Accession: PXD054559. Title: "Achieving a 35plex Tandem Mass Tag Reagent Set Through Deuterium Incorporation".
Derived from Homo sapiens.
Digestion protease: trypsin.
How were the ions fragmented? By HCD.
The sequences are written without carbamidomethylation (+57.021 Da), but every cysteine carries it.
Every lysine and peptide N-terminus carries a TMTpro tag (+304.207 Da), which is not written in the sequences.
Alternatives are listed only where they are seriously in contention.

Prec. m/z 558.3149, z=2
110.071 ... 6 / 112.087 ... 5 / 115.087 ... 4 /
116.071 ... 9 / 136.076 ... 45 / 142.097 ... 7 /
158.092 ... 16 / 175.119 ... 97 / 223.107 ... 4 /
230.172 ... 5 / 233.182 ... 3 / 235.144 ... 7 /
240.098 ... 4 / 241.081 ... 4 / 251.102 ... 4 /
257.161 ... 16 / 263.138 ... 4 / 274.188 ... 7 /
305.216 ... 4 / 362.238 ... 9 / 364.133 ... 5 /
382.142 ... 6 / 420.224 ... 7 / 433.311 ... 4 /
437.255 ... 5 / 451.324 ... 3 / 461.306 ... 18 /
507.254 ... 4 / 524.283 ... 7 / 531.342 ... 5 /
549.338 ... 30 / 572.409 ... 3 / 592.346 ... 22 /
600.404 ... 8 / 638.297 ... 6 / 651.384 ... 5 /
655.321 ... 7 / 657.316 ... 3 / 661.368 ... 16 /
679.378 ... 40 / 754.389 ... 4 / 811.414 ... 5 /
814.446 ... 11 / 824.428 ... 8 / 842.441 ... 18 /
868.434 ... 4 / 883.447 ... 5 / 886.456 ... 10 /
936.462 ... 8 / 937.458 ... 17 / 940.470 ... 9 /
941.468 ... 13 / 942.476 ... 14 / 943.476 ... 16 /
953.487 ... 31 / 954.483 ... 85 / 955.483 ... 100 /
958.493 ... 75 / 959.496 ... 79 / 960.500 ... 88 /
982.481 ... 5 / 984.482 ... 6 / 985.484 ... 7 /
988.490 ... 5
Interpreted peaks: 175.119 = y1; 274.188 = y2; 437.255 = y3; 524.283 = y4; 655.321 = y5; 754.389 = y6; 362.238 = b1; 461.306 = b2; 592.346 = b3; 679.378 = b4; 842.441 = b5; 158.092 = y1-NH3; 257.161 = y2-NH3; 420.224 = y3-NH3; 507.254 = y4-NH3; 638.297 = y5-NH3; 661.368 = b4-H2O; 824.428 = b5-H2O; 433.311 = a2; 651.384 = a4; 814.446 = a5; 364.133 = internal MSY-H2O; 382.142 = internal MSY; 112.087 = immonium R-NH3; 136.076 = immonium Y; 305.216 = whole tag
Candidates: {"GVMSYVR": "99%"}
Formula: C43[13C]7H83N11[15N]2O13S
Monoisotopic mass: 1114.6130 Da
Precursor error: +2.1 ppm
Explained intensity: 36%
Bond coverage: 6 of 6
Taxon: Homo sapiens